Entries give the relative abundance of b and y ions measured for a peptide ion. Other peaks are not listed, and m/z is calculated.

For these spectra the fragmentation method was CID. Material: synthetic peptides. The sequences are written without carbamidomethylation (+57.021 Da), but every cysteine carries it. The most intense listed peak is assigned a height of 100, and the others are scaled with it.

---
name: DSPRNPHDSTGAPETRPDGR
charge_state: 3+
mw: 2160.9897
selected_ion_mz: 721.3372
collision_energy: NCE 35
productMz: [232.140, 300.119, 334.162, 347.167, 351.188, 402.691, 415.709, 444.220, 456.220, 460.204, 464.236, 499.754, 503.720, 528.265, 554.244, 570.263, 578.789, 582.755, 600.321, 618.274, 622.305, 666.800, 667.316, 679.818, 701.369, 731.321, 748.348, 781.845, 796.874, 804.375, 830.411, 853.896, 859.896, 908.422, 919.402, 927.464, 965.936, 980.473, 994.446, 998.501, 1006.434, 1023.989, 1055.523, 1107.481, 1156.571, 1164.503, 1235.540, 1243.603, 1332.593, 1358.630, 1461.635, 1562.683]
h: [23, 1, 1, 1, 10, 2, 1, 3, 3, 2, 4, 1, 1, 2, 1, 3, 1, 2, 2, 4, 54, 1, 1, 2, 4, 1, 1, 1, 10, 10, 1, 4, 5, 40, 25, 2, 100, 1, 2, 1, 1, 1, 1, 1, 1, 1, 2, 1, 1, 1, 3, 1]
label: ["y2", "b3", "b6++", "y3", "y6++", "b7++", "y7++", "y4", "b4", "b8++", "y8++", "y9++", "b9++", "y10++", "b10++", "b5", "y11++", "b11++", "y5", "b12++", "y12++", "b13++", "b6", "y13++", "y6", "b14++", "y14++", "b15++", "y15++", "b7", "y7", "y16++", "b16++", "b17++", "b8", "y8", "b18++", "y18++", "b19++", "y9", "b9", "y19++", "y10", "b10", "y11", "b11", "b12", "y12", "b13", "y13", "b14", "b15"]

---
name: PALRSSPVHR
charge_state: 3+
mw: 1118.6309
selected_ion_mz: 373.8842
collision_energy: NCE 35
productMz: [156.593, 169.097, 175.119, 206.127, 219.645, 254.653, 263.161, 282.181, 298.169, 306.677, 312.178, 341.685, 355.203, 404.737, 411.246, 419.736, 438.282, 473.267, 476.278, 508.299, 511.796, 525.314, 595.331, 612.346, 682.363, 808.468]
h: [1, 5, 8, 1, 1, 9, 1, 1, 4, 9, 10, 3, 7, 2, 4, 2, 1, 7, 37, 10, 100, 1, 1, 5, 1, 3]
label: ["y2++", "b2", "y1", "y3++", "b4++", "y4++", "b5++", "b3", "y5++", "b6++", "y2", "y6++", "b7++", "b8++", "y3", "y7++", "b4", "b9++", "y8++", "y4", "y9++", "b5", "y5", "b6", "y6", "b8"]

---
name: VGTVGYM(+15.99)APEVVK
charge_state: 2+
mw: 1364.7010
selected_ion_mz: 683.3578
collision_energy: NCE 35
productMz: [246.181, 258.145, 345.250, 357.213, 395.212, 414.235, 474.292, 476.744, 505.255, 554.789, 571.345, 577.298, 605.313, 633.824, 642.382, 724.333, 789.417, 795.371, 892.423, 952.481, 1009.502, 1021.466, 1108.571, 1120.534, 1209.618, 1219.603, 1266.640]
h: [4, 4, 3, 5, 1, 2, 1, 2, 4, 27, 31, 3, 17, 8, 35, 4, 32, 6, 1, 29, 100, 4, 7, 10, 1, 11, 1]
label: ["y2", "b3", "y3", "b4", "y7++", "b5", "y4", "y8++", "y9++", "y10++", "y5", "b6", "y11++", "y12++", "y6", "b7", "y7", "b8", "b9", "y8", "y9", "b10", "y10", "b11", "y11", "b12", "y12"]

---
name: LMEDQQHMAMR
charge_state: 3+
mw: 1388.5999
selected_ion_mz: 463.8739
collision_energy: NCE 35
productMz: [175.119, 245.132, 306.159, 323.152, 374.174, 377.197, 387.181, 441.692, 451.210, 489.201, 508.724, 542.731, 573.245, 608.251, 617.260, 638.765, 645.296, 745.319, 773.355, 882.377, 901.413, 1016.440, 1145.483]
h: [1, 7, 1, 1, 1, 1, 1, 1, 3, 1, 6, 1, 100, 1, 1, 17, 1, 1, 1, 1, 1, 1, 1]
label: ["y1", "b2", "y2", "y5++", "b3", "y3", "y6++", "b7++", "y7++", "b4", "y8++", "b9++", "y9++", "b10++", "b5", "y10++", "y5", "b6", "y6", "b7", "y7", "y8", "y9"]

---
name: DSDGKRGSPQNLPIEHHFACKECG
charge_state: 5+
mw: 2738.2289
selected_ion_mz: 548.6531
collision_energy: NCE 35
productMz: [203.066, 236.070, 247.107, 252.108, 300.811, 318.093, 327.123, 330.159, 343.497, 365.113, 375.115, 381.511, 382.492, 402.186, 419.206, 425.506, 450.712, 451.557, 463.201, 489.251, 493.208, 495.552, 503.210, 504.705, 514.741, 532.266, 533.247, 571.763, 628.305, 637.756, 646.298, 653.238, 659.311, 672.661, 675.309, 676.831, 694.298, 694.316, 696.340, 716.332, 724.275, 733.373, 742.824, 746.349, 749.684, 792.382, 799.366, 803.364, 808.055, 835.396, 846.397, 856.388, 866.424, 871.344, 875.408, 888.740, 900.417, 920.417, 1008.403, 1008.488, 1012.459, 1028.476, 1124.022, 1145.462, 1274.504]
h: [1, 1, 1, 1, 1, 1, 1, 1, 1, 1, 1, 7, 1, 1, 5, 1, 1, 1, 1, 1, 1, 22, 1, 3, 7, 2, 3, 35, 10, 2, 1, 1, 1, 1, 1, 1, 5, 5, 1, 1, 1, 1, 100, 1, 1, 1, 1, 1, 1, 1, 1, 1, 1, 1, 1, 1, 1, 1, 1, 1, 1, 1, 1, 1, 1]
label: ["b2", "y2", "y4++", "b5++", "b9+++", "b3", "y5++", "b6++", "b10+++", "y3", "b4", "b11+++", "y9+++", "b8++", "b12+++", "y10+++", "b9++", "b13+++", "y11+++", "b14+++", "y4", "y12+++", "b5", "y8++", "b10++", "b15+++", "y13+++", "b11++", "b12++", "y10++", "y16+++", "y5", "b6", "b18+++", "y17+++", "b13++", "y11++", "y18+++", "b19+++", "b7", "y6", "b14++", "y12++", "y19+++", "b20+++", "b21+++", "y13++", "b8", "y21+++", "b22+++", "y22+++", "y14++", "b16++", "y7", "y23+++", "b23+++", "b9", "y15++", "y8", "b18++", "y17++", "b10", "b20++", "y9", "y10"]

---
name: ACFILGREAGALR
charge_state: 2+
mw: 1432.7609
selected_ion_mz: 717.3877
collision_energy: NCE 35
productMz: [232.075, 288.203, 359.240, 379.143, 386.725, 409.721, 415.236, 416.262, 474.242, 487.299, 492.228, 528.320, 538.271, 573.790, 601.854, 605.312, 616.341, 630.332, 662.333, 772.442, 818.434, 829.464, 942.548, 947.477, 1018.514, 1055.632, 1075.535, 1146.572, 1202.700, 1259.656]
h: [19, 35, 5, 59, 9, 3, 7, 30, 6, 99, 26, 17, 8, 16, 37, 6, 54, 77, 11, 10, 28, 13, 11, 66, 19, 6, 11, 39, 3, 100]
label: ["b2", "y2", "y3", "b3", "y7++", "b7++", "y8++", "y4", "b8++", "y5", "b4", "y10++", "b10++", "b11++", "y11++", "b5", "y6", "b12++", "b6", "y7", "b7", "y8", "y9", "b8", "b9", "y10", "b10", "b11", "y11", "b12"]

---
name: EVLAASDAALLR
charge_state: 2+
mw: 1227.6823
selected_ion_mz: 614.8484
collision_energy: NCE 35
productMz: [175.119, 229.118, 288.203, 342.202, 373.214, 401.287, 408.732, 413.239, 444.251, 472.324, 484.277, 500.793, 543.361, 550.327, 571.309, 658.388, 686.336, 745.420, 757.373, 816.457, 828.410, 887.495, 941.494, 1000.579, 1054.578, 1099.647]
h: [3, 13, 22, 12, 1, 27, 1, 15, 2, 18, 22, 38, 14, 1, 9, 30, 6, 100, 7, 90, 13, 47, 13, 32, 14, 1]
label: ["y1", "b2", "y2", "b3", "y7++", "y3", "y8++", "b4", "y9++", "y4", "b5", "y10++", "y5", "y11++", "b6", "y6", "b7", "y7", "b8", "y8", "b9", "y9", "b10", "y10", "b11", "y11"]

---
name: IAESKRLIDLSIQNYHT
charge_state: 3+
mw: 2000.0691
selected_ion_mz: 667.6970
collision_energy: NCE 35
productMz: [185.128, 257.124, 265.153, 314.171, 331.648, 343.203, 388.190, 399.745, 401.203, 420.188, 431.706, 456.287, 488.248, 513.801, 529.298, 534.231, 545.762, 570.343, 602.304, 613.859, 658.846, 662.289, 670.401, 685.399, 734.430, 736.896, 775.373, 791.452, 798.483, 800.944, 844.460, 862.405, 872.983, 908.981, 911.567, 941.513, 944.500, 975.489, 1026.594, 1090.516, 1139.678, 1203.600, 1226.710, 1316.684, 1339.794, 1581.896]
h: [1, 8, 1, 7, 1, 1, 4, 4, 3, 5, 2, 23, 3, 100, 3, 17, 2, 30, 4, 37, 28, 1, 3, 4, 25, 6, 29, 38, 14, 8, 64, 39, 85, 83, 11, 10, 24, 36, 14, 14, 6, 2, 4, 1, 2, 1]
label: ["b2", "y2", "b5++", "b3", "y5++", "b6++", "y6++", "b7++", "b4", "y3", "y7++", "b8++", "y8++", "b9++", "b5", "y4", "y9++", "b10++", "y10++", "b11++", "y11++", "y5", "b12++", "b6", "b13++", "y12++", "y6", "b14++", "b7", "y13++", "y14++", "y7", "b15++", "y15++", "b8", "b16++", "y16++", "y8", "b9", "y9", "b10", "y10", "b11", "y11", "b12", "b14"]

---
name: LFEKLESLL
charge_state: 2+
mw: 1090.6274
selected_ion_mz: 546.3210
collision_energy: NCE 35
productMz: [245.186, 261.160, 316.194, 332.218, 380.716, 390.202, 416.245, 424.232, 461.261, 480.774, 489.779, 518.297, 574.345, 631.381, 702.440, 760.424, 831.482, 847.456, 960.540, 978.551]
h: [9, 31, 1, 12, 1, 8, 2, 6, 8, 40, 10, 26, 5, 9, 15, 32, 100, 19, 36, 8]
label: ["y2", "b2", "b5++", "y3", "b6++", "b3", "y7++", "b7++", "y4", "b8++", "y8++", "b4", "y5", "b5", "y6", "b6", "y7", "b7", "b8", "y8"]